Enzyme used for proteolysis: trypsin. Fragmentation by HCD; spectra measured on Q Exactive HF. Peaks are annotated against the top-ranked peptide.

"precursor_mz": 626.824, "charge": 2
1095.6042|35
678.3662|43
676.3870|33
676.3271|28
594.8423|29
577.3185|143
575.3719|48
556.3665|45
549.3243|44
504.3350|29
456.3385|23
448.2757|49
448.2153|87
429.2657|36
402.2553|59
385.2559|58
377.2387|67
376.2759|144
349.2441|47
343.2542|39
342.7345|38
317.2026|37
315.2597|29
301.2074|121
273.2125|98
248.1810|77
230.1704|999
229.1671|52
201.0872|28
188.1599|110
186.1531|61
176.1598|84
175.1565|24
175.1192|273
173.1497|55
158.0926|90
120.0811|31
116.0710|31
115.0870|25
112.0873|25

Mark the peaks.
230.17: whole tag; 175.12: y1; 577.32: b3; 158.09: y1-NH3; 448.22: y4; 377.24: b1; 448.28: b2; 349.24: a1; 549.32: a3; 676.39: b4; 120.08: imm F; 676.33: y6; 112.09: imm R-NH3

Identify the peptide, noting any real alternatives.
(tmt)-FAEVEGSER
Estimated confidence: firm, 99%